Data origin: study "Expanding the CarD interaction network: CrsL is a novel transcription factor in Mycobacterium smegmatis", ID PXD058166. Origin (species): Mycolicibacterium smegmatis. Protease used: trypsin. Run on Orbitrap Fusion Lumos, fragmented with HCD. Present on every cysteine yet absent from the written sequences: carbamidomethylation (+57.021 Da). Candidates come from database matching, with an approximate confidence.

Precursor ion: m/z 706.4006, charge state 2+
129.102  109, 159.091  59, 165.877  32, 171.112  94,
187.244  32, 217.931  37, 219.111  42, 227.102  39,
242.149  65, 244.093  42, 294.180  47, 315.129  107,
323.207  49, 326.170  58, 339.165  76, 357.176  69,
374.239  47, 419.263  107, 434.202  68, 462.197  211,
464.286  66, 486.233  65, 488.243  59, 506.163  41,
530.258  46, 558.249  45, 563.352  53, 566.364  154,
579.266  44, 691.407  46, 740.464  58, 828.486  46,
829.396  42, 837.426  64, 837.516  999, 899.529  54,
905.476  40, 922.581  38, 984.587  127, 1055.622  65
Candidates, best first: {"IGADAFPPVVAVGAK": "99%"}
Modifications: none
Formula: C66H106N16O18
Theoretical neutral mass: 1410.7871 Da
Matched intensity: 61%
Cleavages seen: 7 of 14
Protein's organism: Mycolicibacterium smegmatis
Ion assignments: 837.516: y9, 984.587: y10, 129.102: y1-18, 315.129: internal GADA, 419.263: y9^2, 171.112: b2, 339.165: b4-18, 357.176: b4, 464.286: internal PPVVA, 242.149: b3, 1055.622: y11, 740.464: y8, 563.352: internal PPVVAV, 294.180: internal PPV, 374.239: y4, 244.093: internal GAD, 219.111: internal AF